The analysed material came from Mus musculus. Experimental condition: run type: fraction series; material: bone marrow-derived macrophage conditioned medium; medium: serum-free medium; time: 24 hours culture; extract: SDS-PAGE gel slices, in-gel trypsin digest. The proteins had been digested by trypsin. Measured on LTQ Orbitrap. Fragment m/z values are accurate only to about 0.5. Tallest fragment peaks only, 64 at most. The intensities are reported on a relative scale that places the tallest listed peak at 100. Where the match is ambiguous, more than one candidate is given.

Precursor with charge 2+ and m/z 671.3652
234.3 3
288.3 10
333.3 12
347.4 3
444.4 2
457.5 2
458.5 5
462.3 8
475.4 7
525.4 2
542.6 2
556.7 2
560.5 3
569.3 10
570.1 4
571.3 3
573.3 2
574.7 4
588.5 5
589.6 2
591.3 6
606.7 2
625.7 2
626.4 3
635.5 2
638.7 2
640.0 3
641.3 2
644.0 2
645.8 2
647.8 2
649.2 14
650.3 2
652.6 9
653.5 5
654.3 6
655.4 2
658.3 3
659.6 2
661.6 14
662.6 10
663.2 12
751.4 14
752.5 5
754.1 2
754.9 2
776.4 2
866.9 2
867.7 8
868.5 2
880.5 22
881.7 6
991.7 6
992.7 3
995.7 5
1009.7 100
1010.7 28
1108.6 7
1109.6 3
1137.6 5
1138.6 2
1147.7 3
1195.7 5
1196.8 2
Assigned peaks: {"y2 +SK": 234.3, "y3 +L": 347.4, "y4 +Q": 475.4, "y5 +I": 588.5, "y6 +Y": 751.4, "y7 +E": 880.5, "y8 +E": 1009.7, "y9 +K": 1137.6, "y9++": 569.3, "b2 +(+57.02)-FK": 333.3, "b3 +E": 462.3, "b4 +E": 591.3, "b6 +YI": 867.7, "b7 +Q": 995.7, "b8 +L": 1108.6, "b9 +S": 1195.7, "y4-H2O": 457.5, "y4-NH3": 458.5, "y8-H2O": 991.7, "b3-H2O": 444.4, "b4-H2O": 573.3, "y5 M+1": 589.6, "y6 M+1": 752.5, "b6 M+1": 868.5, "y7 M+1": 881.7, "y8-H2O M+1": 992.7, "y8 M+1": 1010.7, "b8 M+1": 1109.6, "y9 M+1": 1138.6, "b9 M+1": 1196.8}
Call: (+57.02)-FKEEYIQLSK
Estimated probability: 0.85
Formula: C62H96N14O19; Theoretical neutral mass: 1340.6976 Da; Mass error: +13.6 ppm; Backbone bonds with an ion: 9 of 9; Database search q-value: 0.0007; Organism: Mus musculus; Order taken from the database: none